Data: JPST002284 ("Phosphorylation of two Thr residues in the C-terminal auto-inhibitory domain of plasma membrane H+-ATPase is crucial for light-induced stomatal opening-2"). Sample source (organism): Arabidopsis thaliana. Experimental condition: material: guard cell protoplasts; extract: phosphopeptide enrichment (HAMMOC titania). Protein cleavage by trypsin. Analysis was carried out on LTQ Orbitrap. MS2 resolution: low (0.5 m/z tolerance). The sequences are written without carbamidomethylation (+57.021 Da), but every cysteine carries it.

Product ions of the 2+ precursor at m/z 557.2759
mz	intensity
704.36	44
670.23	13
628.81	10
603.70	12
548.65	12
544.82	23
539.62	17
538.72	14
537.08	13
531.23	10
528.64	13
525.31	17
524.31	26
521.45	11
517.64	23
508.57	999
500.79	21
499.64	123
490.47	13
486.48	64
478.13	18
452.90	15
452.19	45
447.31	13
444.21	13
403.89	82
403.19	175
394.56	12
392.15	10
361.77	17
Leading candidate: LPT(ph)YDRLR
Reliability: very high
PTMs: phosphorylation on T3; Monoisotopic mass: 1112.5380 Da; Explained intensity: 65%; Cleavages seen: 0 of 7; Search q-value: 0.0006; Taxon: Arabidopsis thaliana; Neutral mass: 1112.537 Da
Peaks accounted for: y(5)-H2O+ at 704.36, y(6)-H3PO4++ at 403.19, parent-H3PO4++ at 508.57